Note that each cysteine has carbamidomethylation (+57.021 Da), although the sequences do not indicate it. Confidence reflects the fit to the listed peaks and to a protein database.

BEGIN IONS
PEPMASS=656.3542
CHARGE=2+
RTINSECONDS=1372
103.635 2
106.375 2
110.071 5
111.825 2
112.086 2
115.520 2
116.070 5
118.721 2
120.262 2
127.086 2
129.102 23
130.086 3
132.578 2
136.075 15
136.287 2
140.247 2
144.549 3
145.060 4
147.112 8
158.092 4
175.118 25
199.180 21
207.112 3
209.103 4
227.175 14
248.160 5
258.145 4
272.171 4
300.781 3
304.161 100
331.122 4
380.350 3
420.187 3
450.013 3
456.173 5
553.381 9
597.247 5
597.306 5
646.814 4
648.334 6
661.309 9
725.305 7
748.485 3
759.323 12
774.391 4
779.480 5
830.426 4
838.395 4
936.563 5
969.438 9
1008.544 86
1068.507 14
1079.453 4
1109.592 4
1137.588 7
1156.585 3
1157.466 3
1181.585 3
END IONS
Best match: IIVARPENDER
Conf.: 99%
Elemental formula: C55H94N18O19 | Precursor error: -0.3 ppm | Backbone bonds with an ion: 5 of 10 | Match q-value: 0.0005 | Precursor neutral mass: 1310.694 Da | Residues whose order the peaks leave open: V3-R5, P6-E7, N8-D9
Identified fragments: 304.161 y2 | 1008.544 b9 | 175.118 y1 | 199.180 a2 | 1068.507 y9-NH3 | 227.175 b2 | 759.323 y6 | 553.381 b5 | 969.438 y8-NH3 | 1137.588 b10 | 456.173 internal-PEND | 779.480 b7 | 1109.592 a10 | 158.092 y1-NH3 | 1181.585 y10-NH3 | 112.086 imm(R-NH3)

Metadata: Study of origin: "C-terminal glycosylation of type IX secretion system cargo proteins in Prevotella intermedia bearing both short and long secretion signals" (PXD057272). The sample was obtained from Prevotella intermedia ATCC 25611 = DSM 20706. Conditions of this sample: strain: ATCC 25611; medium: brain-heart infusion and tryptic soy broth with hemin, vitamin K and cysteine; time: 24 h growth. Digest: trypsin. Mass spectrometer used: Orbitrap Fusion Lumos.